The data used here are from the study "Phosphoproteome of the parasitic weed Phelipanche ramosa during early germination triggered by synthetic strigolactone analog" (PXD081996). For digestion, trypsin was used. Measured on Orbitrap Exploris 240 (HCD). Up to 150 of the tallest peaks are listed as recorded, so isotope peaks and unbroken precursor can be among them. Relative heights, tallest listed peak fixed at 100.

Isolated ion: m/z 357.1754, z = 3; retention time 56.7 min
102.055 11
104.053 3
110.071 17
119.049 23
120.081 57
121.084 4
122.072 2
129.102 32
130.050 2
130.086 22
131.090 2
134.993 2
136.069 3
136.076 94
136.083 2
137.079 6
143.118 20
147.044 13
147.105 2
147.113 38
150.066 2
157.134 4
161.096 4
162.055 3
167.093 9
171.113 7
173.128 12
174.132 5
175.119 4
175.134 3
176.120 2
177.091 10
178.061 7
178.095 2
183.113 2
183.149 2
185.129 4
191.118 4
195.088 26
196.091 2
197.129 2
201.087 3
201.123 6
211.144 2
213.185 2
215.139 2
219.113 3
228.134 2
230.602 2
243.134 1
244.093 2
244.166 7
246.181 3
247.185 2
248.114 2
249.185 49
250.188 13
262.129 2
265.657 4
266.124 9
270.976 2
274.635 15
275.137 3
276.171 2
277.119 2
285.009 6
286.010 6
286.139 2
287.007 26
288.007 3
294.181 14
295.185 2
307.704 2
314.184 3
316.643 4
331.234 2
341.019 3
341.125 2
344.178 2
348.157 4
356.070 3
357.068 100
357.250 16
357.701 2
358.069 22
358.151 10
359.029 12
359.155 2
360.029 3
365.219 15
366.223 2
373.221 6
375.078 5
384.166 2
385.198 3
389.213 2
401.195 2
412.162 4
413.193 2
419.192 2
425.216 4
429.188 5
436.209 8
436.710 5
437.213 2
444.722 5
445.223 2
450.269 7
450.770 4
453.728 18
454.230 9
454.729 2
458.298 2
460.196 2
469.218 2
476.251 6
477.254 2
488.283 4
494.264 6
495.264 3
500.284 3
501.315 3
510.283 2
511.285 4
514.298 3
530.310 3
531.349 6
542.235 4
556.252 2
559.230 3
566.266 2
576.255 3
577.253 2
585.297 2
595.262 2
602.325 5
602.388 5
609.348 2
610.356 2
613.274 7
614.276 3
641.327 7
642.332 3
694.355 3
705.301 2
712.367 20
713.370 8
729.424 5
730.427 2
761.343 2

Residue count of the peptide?
A total of 9 residues.

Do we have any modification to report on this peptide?
No.

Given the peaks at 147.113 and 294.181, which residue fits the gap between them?
With a residue mass of 147.068, phenylalanine (F) matches the gap of 147.068.

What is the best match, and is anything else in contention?
YGHAFEAFK (prob. 99%)

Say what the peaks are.
imm(Y): 136.076
imm(F): 120.081
y1: 147.113
y1-H2O: 129.102
internal-GH: 195.088
y1-NH3: 130.086
y6: 712.367
y8^2: 453.728
imm(H): 110.071
y3: 365.219
y2: 294.181
imm(E): 102.055
internal-GHA: 266.124
internal-GH-CO: 167.093
y8^2 isotope: 454.230
y6 isotope: 713.370
y5: 641.327
y4-H2O: 476.251
imm(Y) isotope: 137.079
y4: 494.264
b4: 429.188
y8-H2O^2: 444.722
imm(F) isotope: 121.084
internal-AF-CO: 191.118
internal-AFE: 348.157
y7^2: 425.216
y4 isotope: 495.264
y5 isotope: 642.332
internal-AF: 219.113
b5: 576.255
internal-EA: 201.087
y6-H2O: 694.355
internal-GHAF: 413.193
b6: 705.301
y4-H2O isotope: 477.254
y2 isotope: 295.185
y3^2: 183.113
y8^2 2nd isotope: 454.729
y8-H2O^2 isotope: 445.223
y2-H2O: 276.171
y3 isotope: 366.223
internal-GH isotope: 196.091
internal-AFEA: 419.192
a4: 401.195
y1-NH3 isotope: 131.090
internal-FE: 277.119
b5 isotope: 577.253

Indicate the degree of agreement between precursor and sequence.
From the calculated m/z, 357.1749, an error of +1.4 ppm follows.

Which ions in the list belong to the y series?
y1, y2, y3, y4, y5, y6, y7 and y8.

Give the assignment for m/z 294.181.
Peak at m/z 294.181, assigned y2: the last 2 residues (FK), charge 1+.

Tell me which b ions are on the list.
b4, b5 and b6.